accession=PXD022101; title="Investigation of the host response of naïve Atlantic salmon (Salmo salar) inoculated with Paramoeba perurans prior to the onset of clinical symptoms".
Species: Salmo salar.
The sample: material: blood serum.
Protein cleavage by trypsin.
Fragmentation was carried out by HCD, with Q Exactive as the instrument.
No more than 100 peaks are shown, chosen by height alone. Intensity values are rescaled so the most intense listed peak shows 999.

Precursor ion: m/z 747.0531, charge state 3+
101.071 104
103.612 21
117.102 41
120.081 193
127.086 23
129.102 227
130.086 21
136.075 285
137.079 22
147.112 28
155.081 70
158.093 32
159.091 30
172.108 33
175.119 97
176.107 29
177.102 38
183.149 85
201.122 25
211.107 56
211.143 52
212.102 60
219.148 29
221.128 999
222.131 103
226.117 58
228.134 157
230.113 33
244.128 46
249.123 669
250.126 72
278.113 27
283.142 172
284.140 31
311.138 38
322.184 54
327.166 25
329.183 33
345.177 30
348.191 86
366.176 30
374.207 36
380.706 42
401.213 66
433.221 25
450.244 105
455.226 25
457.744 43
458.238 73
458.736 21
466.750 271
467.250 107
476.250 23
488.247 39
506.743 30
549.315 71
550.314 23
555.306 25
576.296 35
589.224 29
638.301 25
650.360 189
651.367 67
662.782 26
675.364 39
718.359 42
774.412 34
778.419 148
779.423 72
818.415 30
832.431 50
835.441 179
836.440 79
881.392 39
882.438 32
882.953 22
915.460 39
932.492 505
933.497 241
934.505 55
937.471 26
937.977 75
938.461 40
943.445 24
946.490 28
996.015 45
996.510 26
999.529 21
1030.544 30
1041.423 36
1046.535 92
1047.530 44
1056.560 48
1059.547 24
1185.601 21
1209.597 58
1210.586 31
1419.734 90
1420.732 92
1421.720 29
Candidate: TFVQTDKPIYNPGQTVQFR
Match probability: 0.99
Calculated monoisotopic mass: 2238.1433 Da
Precursor error: -2.6 ppm
Explained intensity: 81%
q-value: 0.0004
Neutral mass: 2238.137 Da
Stretches of unproven order: T1-F2, T5-D6, P8-I9
Peak labels:
175.119 y_1
322.184 y_2
450.244 y_3
549.315 y_4
650.360 y_5
778.419 y_6
835.441 y_7
932.492 y_8
466.750 y_8++
1046.535 y_9
1209.597 y_10
1419.734 y_12
774.412 y_13++
946.490 y_16++
996.015 y_17++
249.123 b_2
348.191 b_3
476.250 b_4
158.093 y_1-NH3
433.221 y_3-NH3
380.706 y_6-H2O++
818.415 y_7-NH3
915.460 y_8-NH3
457.744 y_8-H2O++
937.471 y_16-H2O++
937.977 y_16-NH3++
458.238 b_4-H2O
221.128 a_2
127.086 int(PG-CO)
155.081 int(PG)
183.149 int(PI-CO)
201.122 int(TV)
211.143 int(PI)
212.102 int(NP)
228.134 int(VQ)
230.113 int(QT)
244.128 int(DK)
278.113 int(YN)
283.142 int(PGQ)
327.166 int(TDK-H2O)
329.183 int(VQT)
345.177 int(TDK)
374.207 int(PIY)
488.247 int(PIYN)
101.071 Imm-Q
120.081 Imm-F
136.075 Imm-Y
137.079 Imm-Y isotope
222.131 a_2 isotope
250.126 b_2 isotope
467.250 y_8++ isotope
550.314 y_4 isotope
651.367 y_5 isotope
779.423 y_6 isotope
836.440 y_7 isotope
933.497 y_8 isotope
934.505 y_8 2nd isotope
996.510 y_17++ isotope
1047.530 y_9 isotope
1420.732 y_12 isotope